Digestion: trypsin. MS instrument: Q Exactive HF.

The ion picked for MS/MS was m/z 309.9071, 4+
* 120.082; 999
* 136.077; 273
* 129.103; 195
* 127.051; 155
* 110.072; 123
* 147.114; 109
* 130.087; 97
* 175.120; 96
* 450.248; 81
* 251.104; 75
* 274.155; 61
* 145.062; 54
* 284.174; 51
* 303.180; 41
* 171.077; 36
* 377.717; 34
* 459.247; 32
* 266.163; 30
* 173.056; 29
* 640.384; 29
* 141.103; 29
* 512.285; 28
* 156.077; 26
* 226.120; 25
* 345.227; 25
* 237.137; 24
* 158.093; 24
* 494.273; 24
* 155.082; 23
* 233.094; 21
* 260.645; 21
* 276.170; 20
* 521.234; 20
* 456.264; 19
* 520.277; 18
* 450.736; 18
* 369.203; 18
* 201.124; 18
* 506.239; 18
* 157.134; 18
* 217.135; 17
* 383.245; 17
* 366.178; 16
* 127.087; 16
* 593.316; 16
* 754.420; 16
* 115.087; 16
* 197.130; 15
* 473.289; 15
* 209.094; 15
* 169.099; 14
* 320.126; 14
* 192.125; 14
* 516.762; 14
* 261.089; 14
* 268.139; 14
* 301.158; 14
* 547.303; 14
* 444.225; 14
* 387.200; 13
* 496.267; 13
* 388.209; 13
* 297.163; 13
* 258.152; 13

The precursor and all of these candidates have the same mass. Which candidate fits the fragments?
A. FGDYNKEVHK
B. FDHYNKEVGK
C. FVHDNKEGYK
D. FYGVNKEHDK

A, FGDYNKEVHK.

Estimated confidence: near certain, 99%
Interpreted peaks:
m/z 110.072: Imm-H
m/z 120.082: Imm-F
m/z 129.103: y1-H2O+
m/z 130.087: y1-NH3+
m/z 136.077: Imm-Y
m/z 145.062: internal GD-CO
m/z 147.114: y1+
m/z 173.056: internal GD
m/z 192.125: y3++
m/z 237.137: internal VH
m/z 266.163: y2-H2O+
m/z 284.174: y2+
m/z 320.126: b3+
m/z 366.178: internal EVH
m/z 369.203: y6-NH3++
m/z 377.717: y6++
m/z 383.245: y3+
m/z 450.248: y7-H2O++
m/z 450.736: y7-NH3++
m/z 459.247: y7++
m/z 494.273: y4-H2O+
m/z 512.285: y4+
m/z 516.762: y8++
m/z 640.384: y5+
m/z 754.420: y6+